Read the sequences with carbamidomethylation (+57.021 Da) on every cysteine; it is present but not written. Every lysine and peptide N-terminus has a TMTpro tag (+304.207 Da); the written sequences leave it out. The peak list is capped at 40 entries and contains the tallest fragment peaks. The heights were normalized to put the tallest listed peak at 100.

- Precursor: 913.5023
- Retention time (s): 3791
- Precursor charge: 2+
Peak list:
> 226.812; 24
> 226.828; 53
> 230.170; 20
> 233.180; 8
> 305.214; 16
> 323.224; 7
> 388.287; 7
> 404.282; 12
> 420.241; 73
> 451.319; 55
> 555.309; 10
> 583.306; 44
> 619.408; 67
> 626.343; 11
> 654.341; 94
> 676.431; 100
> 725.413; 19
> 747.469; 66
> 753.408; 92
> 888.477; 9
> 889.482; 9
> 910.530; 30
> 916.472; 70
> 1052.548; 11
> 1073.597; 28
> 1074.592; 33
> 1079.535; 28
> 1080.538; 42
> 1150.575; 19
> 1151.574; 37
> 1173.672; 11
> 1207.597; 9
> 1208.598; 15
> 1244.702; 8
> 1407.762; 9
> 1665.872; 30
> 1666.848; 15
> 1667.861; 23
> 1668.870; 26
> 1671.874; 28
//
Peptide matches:
1) DYAVYYAGPAK (99%)
Modified residues: only the fixed ones | Elemental formula: C74[13C]14H130N14[15N]4O23 | Calculated monoisotopic mass: 1824.9907 Da | Error: -0.4 ppm | Matched intensity: 70% | Protein match: Fumarate hydratase class I (fumB, Q6ML67) | Observed mass: 1824.990 Da
Matched peaks:
m/z 451.319: y1
m/z 619.408: y3
m/z 676.431: y4
m/z 747.469: y5
m/z 910.530: y6
m/z 1073.597: y7
m/z 420.241: b1
m/z 583.306: b2
m/z 654.341: b3
m/z 753.408: b4
m/z 916.472: b5
m/z 1079.535: b6
m/z 1150.575: b7
m/z 1207.597: b8
m/z 555.309: a2
m/z 626.343: a3
m/z 725.413: a4
m/z 888.477: a5
m/z 305.214: cleaved tag
m/z 889.482: a5 13C
m/z 1074.592: y7 13C

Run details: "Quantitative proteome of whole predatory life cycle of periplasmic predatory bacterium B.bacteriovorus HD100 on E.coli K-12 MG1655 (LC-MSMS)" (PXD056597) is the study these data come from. The sample derives from Bdellovibrio bacteriovorus HD100. Sample conditions: strain: HD100 and K-12 MG1655; material: cell pellet; genotype: wild type; medium: Ca/HEPES buffer. Proteolysis: trypsin. Acquired on Orbitrap Fusion Lumos.